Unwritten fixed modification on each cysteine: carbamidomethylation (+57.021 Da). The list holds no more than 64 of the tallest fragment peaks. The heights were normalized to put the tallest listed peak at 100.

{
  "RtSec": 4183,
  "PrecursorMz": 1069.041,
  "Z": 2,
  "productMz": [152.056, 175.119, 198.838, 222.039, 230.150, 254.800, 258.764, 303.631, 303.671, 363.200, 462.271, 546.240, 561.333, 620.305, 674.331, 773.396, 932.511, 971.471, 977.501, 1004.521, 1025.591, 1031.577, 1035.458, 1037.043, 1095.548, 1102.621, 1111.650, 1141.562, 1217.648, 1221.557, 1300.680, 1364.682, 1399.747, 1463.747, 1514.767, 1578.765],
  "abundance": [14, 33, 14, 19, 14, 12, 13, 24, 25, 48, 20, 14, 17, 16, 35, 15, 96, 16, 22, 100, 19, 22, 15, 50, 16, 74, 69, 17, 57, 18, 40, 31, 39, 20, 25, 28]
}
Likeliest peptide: KTESIDVM[+15.9949]DAVGSNIVVSTR
ID confidence: 99%
Monoisotopic mass: 2136.0732 Da; Explained intensity: 63%; Bond coverage: 12 of 19; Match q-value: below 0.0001; Neutral mass: 2136.067 Da
Peak annotations:
m/z 175.119: y1
m/z 363.200: y3
m/z 462.271: y4
m/z 561.333: y5
m/z 932.511: y9
m/z 1031.577: y10
m/z 1102.621: y11
m/z 1217.648: y12
m/z 1364.682: y13
m/z 1463.747: y14
m/z 1578.765: y15
m/z 230.150: b2
m/z 674.331: b6
m/z 773.396: b7
m/z 1035.458: b9
m/z 1300.680: y13-64
m/z 1399.747: y14-64
m/z 1514.767: y15-64
m/z 971.471: b9-64
m/z 1037.043: precursor-64^2

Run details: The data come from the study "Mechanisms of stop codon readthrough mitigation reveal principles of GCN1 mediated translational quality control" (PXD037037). Species in the dataset: Caenorhabditis elegans and Homo sapiens. Digestion: trypsin. Instrument used: Q Exactive HF. Fragmentation used: HCD.